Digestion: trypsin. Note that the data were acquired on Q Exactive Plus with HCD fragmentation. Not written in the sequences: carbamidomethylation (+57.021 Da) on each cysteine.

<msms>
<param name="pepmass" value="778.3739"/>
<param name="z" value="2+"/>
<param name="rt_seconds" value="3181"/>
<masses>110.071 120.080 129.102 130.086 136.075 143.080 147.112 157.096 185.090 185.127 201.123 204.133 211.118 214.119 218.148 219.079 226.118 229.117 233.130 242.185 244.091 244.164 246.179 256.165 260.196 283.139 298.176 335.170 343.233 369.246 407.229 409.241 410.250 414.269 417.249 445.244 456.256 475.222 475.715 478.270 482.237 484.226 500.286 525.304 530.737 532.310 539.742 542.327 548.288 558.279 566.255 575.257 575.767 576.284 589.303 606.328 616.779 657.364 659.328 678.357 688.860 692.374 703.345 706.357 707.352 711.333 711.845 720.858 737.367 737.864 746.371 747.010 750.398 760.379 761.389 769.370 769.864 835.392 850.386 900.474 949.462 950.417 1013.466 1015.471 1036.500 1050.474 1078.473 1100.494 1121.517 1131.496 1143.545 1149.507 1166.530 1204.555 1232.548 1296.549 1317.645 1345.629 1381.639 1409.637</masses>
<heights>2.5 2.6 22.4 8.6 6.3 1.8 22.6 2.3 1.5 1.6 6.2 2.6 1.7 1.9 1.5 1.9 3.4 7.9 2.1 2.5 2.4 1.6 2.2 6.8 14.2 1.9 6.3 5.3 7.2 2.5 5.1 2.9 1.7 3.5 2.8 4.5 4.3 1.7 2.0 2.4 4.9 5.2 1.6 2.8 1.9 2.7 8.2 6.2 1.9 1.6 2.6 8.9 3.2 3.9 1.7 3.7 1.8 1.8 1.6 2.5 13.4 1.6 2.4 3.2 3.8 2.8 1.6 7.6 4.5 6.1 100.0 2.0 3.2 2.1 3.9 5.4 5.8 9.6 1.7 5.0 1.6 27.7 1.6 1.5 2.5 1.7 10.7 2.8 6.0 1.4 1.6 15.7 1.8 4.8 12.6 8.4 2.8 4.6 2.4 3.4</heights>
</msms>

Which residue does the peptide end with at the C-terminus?
Lysine, symbol K.

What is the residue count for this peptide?
It contains 13 residues.

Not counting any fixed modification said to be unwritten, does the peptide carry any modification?
Yes. Modification(s): deamidation on N8 and oxidation on M11.

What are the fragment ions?
y1-H2O	129.102
y1-NH3	130.086
immonium Y	136.075
y1	147.112
a2	201.123
b2	229.117
y2-H2O	242.185
y2	260.196
y3-CH4SO	343.233
y3	407.229
y4-CH4SO	414.269
b4	456.256
b8(2+)	475.715
y4	478.270
b9-H2O(2+)	530.737
b9(2+)	539.742
y5-CH4SO	542.327
b10-H2O(2+)	566.255
b10(2+)	575.257
y5-NH3	589.303
y5	606.328
a6	678.357
y12-CH4SO(2+)	688.860
b6	706.357
y12-H2O(2+)	711.845
y12(2+)	720.858
parent-CH4SO(2+)	746.371
parent-H2O(2+)	769.370
parent-NH3(2+)	769.864
b7	835.392
y7	850.386
y8-CH4SO	949.462
b8	950.417
y8	1013.466
b9	1078.473
y9	1100.494
a10	1121.517
b10-H2O	1131.496
b10	1149.507
b11-CH4SO	1232.548
b11	1296.549
b12-CH4SO	1345.629
a12	1381.639
b12	1409.637

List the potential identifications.
DLARSYEN(deam)QAM(ox)LK [very high, 99%]

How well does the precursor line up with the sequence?
m/z (calc) = 778.3747; error = -1.0 ppm.

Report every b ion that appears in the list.
b2, b4, b6, b7, b8, b9, b10, b11 and b12.

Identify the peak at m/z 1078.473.
m/z 1078.473 is due to b9, that is, the first 9 residues (DLARSYENQ), charge 1+.